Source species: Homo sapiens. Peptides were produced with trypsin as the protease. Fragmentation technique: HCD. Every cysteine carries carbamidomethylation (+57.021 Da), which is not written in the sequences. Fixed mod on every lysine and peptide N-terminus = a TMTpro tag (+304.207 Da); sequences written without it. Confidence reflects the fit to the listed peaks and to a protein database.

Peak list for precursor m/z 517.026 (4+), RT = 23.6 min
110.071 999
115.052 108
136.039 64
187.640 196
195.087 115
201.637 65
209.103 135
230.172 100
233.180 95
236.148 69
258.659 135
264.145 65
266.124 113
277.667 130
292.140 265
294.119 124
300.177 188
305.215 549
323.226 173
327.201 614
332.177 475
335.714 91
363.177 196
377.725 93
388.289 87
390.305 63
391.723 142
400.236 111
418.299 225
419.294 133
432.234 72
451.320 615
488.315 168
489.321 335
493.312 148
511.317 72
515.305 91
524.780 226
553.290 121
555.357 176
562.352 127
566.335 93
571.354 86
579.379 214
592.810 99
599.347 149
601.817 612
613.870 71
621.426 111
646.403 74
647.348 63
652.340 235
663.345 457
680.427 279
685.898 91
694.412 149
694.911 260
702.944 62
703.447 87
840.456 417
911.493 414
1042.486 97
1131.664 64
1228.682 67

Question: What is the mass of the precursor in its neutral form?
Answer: 2064.075 Da [(m/z − 1.00728) × 4].

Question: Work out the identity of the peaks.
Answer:
* 110.071 = immonium H
* 195.087 = internal GH
* 209.103 = internal HA
* 266.124 = internal GHA
* 292.140 = internal PGH
* 305.215 = whole tag
* 363.177 = internal PGHA
* 451.320 = y1+
* 488.315 = a2+
* 524.780 = y6++
* 553.290 = y7++
* 562.352 = y2-NH3+
* 579.379 = y2+
* 592.810 = y8-H2O++
* 599.347 = b3-CH4SO+
* 601.817 = y8++
* 652.340 = y9++
* 663.345 = b3+
* 680.427 = y3+
* 840.456 = y4+
* 911.493 = y5+

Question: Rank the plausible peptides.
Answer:
#1 PNM[+15.9949]VTPGHACTQK: firm, 99%

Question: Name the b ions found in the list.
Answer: b3.

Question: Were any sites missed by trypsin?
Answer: Missed sites: 0.